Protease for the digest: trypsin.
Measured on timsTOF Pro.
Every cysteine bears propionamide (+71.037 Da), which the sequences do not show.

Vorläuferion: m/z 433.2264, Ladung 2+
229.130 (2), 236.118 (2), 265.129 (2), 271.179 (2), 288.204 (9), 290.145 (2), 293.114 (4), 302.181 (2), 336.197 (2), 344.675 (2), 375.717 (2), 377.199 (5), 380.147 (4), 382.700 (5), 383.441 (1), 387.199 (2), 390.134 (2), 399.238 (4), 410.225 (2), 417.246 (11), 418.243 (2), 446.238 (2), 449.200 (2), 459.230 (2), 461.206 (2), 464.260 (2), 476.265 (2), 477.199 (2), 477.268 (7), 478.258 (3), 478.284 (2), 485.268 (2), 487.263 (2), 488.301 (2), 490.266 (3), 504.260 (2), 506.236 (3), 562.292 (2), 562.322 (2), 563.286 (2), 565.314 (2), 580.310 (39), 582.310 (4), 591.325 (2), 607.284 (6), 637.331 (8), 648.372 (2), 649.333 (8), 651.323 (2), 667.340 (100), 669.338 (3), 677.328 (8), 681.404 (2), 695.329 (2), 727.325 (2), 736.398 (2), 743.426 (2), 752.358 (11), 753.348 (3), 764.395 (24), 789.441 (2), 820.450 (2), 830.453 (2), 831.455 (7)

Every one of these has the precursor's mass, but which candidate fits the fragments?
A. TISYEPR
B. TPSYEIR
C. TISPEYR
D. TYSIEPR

Answer: B (TPSYEIR). Matched b and y ions per candidate: 3 for A, 7 for B, 3 for C and 2 for D.

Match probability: 0.99
Peak labels: y2-NH3+ at 271.179 | y2+ at 288.204 | internal YE at 293.114 | internal SYE at 380.147 | y6++ at 382.700 | y3-H2O+ at 399.238 | y3+ at 417.246 | b4+ at 449.200 | internal PSYE at 477.199 | y4-NH3+ at 563.286 | y4+ at 580.310 | y5-H2O+ at 649.333 | y5+ at 667.340 | y6+ at 764.395